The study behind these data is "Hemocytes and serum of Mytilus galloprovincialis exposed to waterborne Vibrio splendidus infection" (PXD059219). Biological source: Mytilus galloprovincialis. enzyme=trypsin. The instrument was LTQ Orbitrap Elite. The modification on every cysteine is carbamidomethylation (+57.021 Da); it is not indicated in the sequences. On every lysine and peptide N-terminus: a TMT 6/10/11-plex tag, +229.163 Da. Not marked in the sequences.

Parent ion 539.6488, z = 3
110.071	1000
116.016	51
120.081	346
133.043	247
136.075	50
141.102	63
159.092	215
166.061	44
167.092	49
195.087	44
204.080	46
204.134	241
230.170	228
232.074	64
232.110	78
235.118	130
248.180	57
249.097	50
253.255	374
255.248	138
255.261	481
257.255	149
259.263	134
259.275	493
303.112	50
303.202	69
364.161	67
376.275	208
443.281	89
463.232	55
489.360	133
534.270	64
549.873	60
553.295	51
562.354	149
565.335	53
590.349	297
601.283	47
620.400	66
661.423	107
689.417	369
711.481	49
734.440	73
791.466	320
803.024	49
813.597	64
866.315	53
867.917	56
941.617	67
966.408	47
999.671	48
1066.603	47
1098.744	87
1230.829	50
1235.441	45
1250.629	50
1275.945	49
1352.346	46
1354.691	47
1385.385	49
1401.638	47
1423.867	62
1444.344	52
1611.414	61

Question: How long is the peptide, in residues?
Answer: The peptide is 11 residues long.

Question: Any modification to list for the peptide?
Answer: No, nothing to report.

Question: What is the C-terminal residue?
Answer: Lysine, K.

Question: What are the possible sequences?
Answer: GVGFVHGNMLK
Conf.: confident

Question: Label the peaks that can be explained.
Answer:
| m/z | ion |
|---|---|
| 110.071 | Imm-H |
| 689.417 | b5 |
| 120.081 | Imm-F |
| 791.466 | y5 |
| 590.349 | b4 |
| 230.170 | cleaved tag |
| 376.275 | y1 |
| 562.354 | a4 |
| 489.360 | y2 |
| 661.423 | a5 |
| 443.281 | b3 |
| 734.440 | y4 |
| 620.400 | y3 |
| 303.112 | int(GNM) |

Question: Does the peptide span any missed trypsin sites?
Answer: Count: 0.

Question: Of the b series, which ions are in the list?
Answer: b3, b4 and b5.

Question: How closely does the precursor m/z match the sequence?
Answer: Expected m/z 539.6497; deviation -1.8 ppm.